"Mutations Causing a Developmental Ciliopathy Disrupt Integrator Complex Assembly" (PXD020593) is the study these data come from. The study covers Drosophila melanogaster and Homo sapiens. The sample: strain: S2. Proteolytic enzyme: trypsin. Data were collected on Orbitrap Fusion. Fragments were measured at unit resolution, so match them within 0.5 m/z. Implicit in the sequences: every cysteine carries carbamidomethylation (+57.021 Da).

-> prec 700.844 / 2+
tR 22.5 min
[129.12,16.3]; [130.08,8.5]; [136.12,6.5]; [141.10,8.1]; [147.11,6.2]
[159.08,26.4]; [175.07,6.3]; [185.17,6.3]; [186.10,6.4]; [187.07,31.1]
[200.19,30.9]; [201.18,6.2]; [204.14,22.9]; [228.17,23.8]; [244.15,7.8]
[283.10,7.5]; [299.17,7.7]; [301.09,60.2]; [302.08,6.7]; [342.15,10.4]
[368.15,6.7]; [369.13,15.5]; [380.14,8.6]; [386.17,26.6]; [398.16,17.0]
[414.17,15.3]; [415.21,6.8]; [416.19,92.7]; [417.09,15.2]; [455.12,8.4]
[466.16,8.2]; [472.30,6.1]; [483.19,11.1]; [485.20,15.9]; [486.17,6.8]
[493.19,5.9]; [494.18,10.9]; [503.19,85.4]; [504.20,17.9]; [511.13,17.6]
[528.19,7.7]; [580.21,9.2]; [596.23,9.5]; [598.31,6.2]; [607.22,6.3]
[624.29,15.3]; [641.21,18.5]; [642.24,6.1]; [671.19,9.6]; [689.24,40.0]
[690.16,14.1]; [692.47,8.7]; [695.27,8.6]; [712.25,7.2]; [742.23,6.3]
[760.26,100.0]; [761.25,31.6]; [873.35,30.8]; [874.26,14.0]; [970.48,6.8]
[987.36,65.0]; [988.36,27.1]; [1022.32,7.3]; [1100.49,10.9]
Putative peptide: GENINIAWSPDGK
Chance of being right: 0.99
Backbone bonds with an ion: 10 of 12; Protein match: GM21396p (tex, Q8MSF3); Species: Drosophila melanogaster; Order taken from the database: G1-E2, P10-D11
What each peak is:
[129.12,16.3] [y1-H2O]; [130.08,8.5] [n/a]; [136.12,6.5] [n/a]; [141.10,8.1] [n/a]; [147.11,6.2] [y1]
[159.08,26.4] [imm W]; [175.07,6.3] [n/a]; [185.17,6.3] [n/a]; [186.10,6.4] [y2-H2O]; [187.07,31.1] [b2]
[200.19,30.9] [n/a]; [201.18,6.2] [n/a]; [204.14,22.9] [y2]; [228.17,23.8] [n/a]; [244.15,7.8] [n/a]
[283.10,7.5] [b3-H2O]; [299.17,7.7] [n/a]; [301.09,60.2] [b3]; [302.08,6.7] [n/a]; [342.15,10.4] [n/a]
[368.15,6.7] [n/a]; [369.13,15.5] [n/a]; [380.14,8.6] [n/a]; [386.17,26.6] [a4]; [398.16,17.0] [y4-H2O]
[414.17,15.3] [b4]; [415.21,6.8] [n/a]; [416.19,92.7] [y4]; [417.09,15.2] [y4 iso1]; [455.12,8.4] [n/a]
[466.16,8.2] [n/a]; [472.30,6.1] [n/a]; [483.19,11.1] [n/a]; [485.20,15.9] [y5-H2O or y9-H2O^2]; [486.17,6.8] [n/a]
[493.19,5.9] [n/a]; [494.18,10.9] [y9^2]; [503.19,85.4] [y5]; [504.20,17.9] [y5 iso1]; [511.13,17.6] [b5-NH3]
[528.19,7.7] [b5]; [580.21,9.2] [n/a]; [596.23,9.5] [n/a]; [598.31,6.2] [n/a]; [607.22,6.3] [n/a]
[624.29,15.3] [b6-NH3]; [641.21,18.5] [b6]; [642.24,6.1] [b6 iso1]; [671.19,9.6] [y6-H2O]; [689.24,40.0] [y6]
[690.16,14.1] [y6 iso1]; [692.47,8.7] [n/a]; [695.27,8.6] [b7-NH3]; [712.25,7.2] [b7]; [742.23,6.3] [y7-H2O]
[760.26,100.0] [y7]; [761.25,31.6] [y7 iso1]; [873.35,30.8] [y8]; [874.26,14.0] [y8 iso1]; [970.48,6.8] [y9-NH3]
[987.36,65.0] [y9]; [988.36,27.1] [y9 iso1]; [1022.32,7.3] [n/a]; [1100.49,10.9] [y10]